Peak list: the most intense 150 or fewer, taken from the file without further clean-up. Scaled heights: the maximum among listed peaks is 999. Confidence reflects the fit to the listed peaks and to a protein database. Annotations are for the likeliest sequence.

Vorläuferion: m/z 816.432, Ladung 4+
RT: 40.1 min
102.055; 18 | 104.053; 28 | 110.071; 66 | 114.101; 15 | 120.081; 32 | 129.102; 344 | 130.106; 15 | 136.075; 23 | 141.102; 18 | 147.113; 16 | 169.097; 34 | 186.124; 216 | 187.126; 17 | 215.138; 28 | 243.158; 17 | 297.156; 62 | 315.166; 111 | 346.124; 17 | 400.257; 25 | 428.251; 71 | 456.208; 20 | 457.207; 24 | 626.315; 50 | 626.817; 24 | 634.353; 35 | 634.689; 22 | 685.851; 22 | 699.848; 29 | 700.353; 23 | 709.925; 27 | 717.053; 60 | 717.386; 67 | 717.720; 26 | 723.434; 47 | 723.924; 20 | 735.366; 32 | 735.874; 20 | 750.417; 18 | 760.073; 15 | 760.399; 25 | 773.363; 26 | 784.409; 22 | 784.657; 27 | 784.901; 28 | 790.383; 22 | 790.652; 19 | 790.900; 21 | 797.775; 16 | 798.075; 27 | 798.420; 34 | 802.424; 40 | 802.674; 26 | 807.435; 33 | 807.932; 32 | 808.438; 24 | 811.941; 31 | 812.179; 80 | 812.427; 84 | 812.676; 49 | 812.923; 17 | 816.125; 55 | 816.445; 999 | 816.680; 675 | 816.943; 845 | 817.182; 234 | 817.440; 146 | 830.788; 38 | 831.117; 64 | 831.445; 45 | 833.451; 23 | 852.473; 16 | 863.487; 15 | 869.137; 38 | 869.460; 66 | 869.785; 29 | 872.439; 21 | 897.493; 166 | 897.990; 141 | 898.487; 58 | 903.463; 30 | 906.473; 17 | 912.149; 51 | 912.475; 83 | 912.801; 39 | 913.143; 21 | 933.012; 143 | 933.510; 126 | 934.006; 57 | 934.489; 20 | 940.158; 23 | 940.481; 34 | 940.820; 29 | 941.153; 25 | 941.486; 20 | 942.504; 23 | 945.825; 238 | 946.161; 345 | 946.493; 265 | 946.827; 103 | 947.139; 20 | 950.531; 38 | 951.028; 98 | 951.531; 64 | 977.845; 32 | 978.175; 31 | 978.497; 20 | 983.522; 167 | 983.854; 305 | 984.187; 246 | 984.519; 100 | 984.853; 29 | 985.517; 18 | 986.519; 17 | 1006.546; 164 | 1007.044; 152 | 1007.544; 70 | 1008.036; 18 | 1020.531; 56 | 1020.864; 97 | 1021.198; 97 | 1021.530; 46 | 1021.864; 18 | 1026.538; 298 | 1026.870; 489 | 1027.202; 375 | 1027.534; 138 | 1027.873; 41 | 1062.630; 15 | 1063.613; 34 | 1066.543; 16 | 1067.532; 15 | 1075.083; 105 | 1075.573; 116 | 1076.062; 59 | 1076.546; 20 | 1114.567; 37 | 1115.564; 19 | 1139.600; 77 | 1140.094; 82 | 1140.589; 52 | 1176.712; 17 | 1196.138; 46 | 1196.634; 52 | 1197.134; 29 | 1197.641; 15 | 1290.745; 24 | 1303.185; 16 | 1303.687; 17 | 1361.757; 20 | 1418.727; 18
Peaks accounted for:
147.113 → y1
852.473 → y7
897.493 → y15^2
933.012 → y16^2
1006.546 → y17^2
1075.083 → y18^2
717.053 → y18^3
1139.600 → y19^2
760.073 → y19^3
1196.138 → y20^2
830.788 → y21^3
1303.185 → y22^2
869.137 → y22^3
912.149 → y23^3
945.825 → y24^3
983.522 → y25^3
1026.538 → y26^3
186.124 → b2
315.166 → b3
428.251 → b4
773.363 → b7
872.439 → b8
1114.567 → b10
626.315 → b11^2
699.848 → b12^2
735.366 → b13^2
129.102 → y1-18
169.097 → b2-17
297.156 → b3-18
400.257 → a4
812.179 → prec-17^4
215.138 → internal IT
346.124 → internal TED
102.055 → imm. E
110.071 → imm. H
120.081 → imm. F
130.106 → y1-18 isotope
187.126 → b2 isotope
626.817 → b11^2 isotope
700.353 → b12^2 isotope
717.386 → y18^3 isotope
717.720 → y18^3 2nd isotope
735.874 → b13^2 isotope
812.427 → prec-17^4 isotope
812.676 → prec-17^4 2nd isotope
812.923 → prec-17^4 3rd isotope
831.117 → y21^3 isotope
831.445 → y21^3 2nd isotope
897.990 → y15^2 isotope
898.487 → y15^2 2nd isotope
933.510 → y16^2 isotope
934.006 → y16^2 2nd isotope
946.161 → y24^3 isotope
946.493 → y24^3 2nd isotope
946.827 → y24^3 3rd isotope
983.854 → y25^3 isotope
984.187 → y25^3 2nd isotope
984.519 → y25^3 3rd isotope
1007.044 → y17^2 isotope
1007.544 → y17^2 2nd isotope
1026.870 → y26^3 isotope
1027.202 → y26^3 2nd isotope
1027.534 → y26^3 3rd isotope
1115.564 → b10 isotope
1140.094 → y19^2 isotope
1140.589 → y19^2 2nd isotope
1196.634 → y20^2 isotope
1197.134 → y20^2 2nd isotope
1197.641 → y20^2 3rd isotope
1303.687 → y22^2 isotope
Rank 1: GKEITEDVLEHFAPVIFREAENRVHAQK
Match confidence: high
Chemical formula: C145H228N42O44
Calculated monoisotopic mass: 3261.6895 Da
Bond coverage: 14 of 27
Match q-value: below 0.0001
Source protein: Ornithine carbamoyltransferase (arcB, B2UML6)
Residues: 266-293
Taxon: Akkermansia muciniphila
Observed mass: 3261.699 Da

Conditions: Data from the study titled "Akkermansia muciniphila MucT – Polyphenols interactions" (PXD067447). Source organism: Akkermansia muciniphila ATCC BAA-835. Proteolytic enzyme: trypsin. The instrument was Orbitrap Exploris 480, and the fragmentation method was HCD.